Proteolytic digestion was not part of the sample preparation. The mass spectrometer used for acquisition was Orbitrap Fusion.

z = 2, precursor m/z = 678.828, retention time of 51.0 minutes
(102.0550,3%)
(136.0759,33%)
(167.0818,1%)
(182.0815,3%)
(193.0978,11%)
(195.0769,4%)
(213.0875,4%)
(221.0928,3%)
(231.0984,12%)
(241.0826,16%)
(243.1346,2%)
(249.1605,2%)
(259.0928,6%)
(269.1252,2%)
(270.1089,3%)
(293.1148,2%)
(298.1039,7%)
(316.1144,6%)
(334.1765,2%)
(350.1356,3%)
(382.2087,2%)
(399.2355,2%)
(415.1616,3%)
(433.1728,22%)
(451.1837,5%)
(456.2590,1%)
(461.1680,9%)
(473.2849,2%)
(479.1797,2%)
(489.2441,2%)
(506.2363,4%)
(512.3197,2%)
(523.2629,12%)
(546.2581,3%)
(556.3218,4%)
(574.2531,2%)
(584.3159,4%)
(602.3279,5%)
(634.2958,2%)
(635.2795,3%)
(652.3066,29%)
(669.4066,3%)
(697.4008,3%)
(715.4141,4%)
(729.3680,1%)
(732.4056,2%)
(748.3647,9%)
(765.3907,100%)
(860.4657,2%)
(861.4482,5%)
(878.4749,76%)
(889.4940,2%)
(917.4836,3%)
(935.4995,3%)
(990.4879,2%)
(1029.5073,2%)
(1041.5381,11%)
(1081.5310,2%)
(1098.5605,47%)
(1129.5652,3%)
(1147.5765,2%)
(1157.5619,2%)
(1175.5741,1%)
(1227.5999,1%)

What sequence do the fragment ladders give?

The precursor ion at m/z 678.828 carries charge 2+, so its neutral mass is 1355.641 Da.

y ions read from the C-terminal end; the starting point is water plus a proton (19.018):
y1 182.0815: +163.0637 = Y
y? 523.2629: +341.1814 = an unresolved gap
y? 652.3066: +129.0437 = E
y? 765.3907: +113.0841 = L/I
y? 878.4749: +113.0842 = L/I
y? 1041.5381: +163.0632 = Y
y? 1098.5605: +57.0224 = G
y? 1227.5999: +129.0394 = E
Remaining mass between the last y ion and MH+: 129.05 = E

b series | from N-terminus | start H+ (1.007):
b2 259.0928: +258.0855 = perhaps E + E
b3 316.1144: +57.0216 = G
b4 479.1797: +163.0653 = Y
b? 990.4879: +511.3082 = an unresolved gap
b? 1175.5741: +185.0862 = a gap that fits A + N, or G + Q (order open)
Step from the final b ion to the whole peptide (MH+ - H2O): 163.06 = Y

From b 990.4879, y 523.2629 and the neutral mass: 156.09 = R

Sequence with mass gaps: EEGYLLER[185.0862 Da]Y. L stands for leucine or isoleucine, which have the same mass.

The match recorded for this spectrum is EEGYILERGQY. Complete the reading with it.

GQ weighs 185.080, for the gap of 185.0862.
Whole peptide: calculated 1355.636 Da, measured 1355.641.

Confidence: firm, 99%
Ions assigned: a1 102.06; Y immonium 136.08; y1 182.08; internal-GY-CO 193.10; internal-GY 221.09; a2 231.10; b2-H2O 241.08; internal-LE 243.13; b2 259.09; y2-NH3 293.11; b3-H2O 298.10; b3 316.11; internal-GYI 334.18; y3-NH3 350.14; internal-LER 399.24; a4 451.18; internal-LERG 456.26; b4-H2O 461.17; b4 479.18; y4-NH3 506.24; internal-ILER 512.32; y4 523.26; b5-H2O 574.25; y5-H2O 634.30; y5-NH3 635.28; y5 652.31; y6-NH3 748.36; y6 765.39; y7-H2O 860.47; y7-NH3 861.45; y7 878.47; b8 990.49; b9-H2O 1029.51; y8 1041.54; y9-NH3 1081.53; y9 1098.56; a10 1147.58; b10-H2O 1157.56; b10 1175.57; y10 1227.60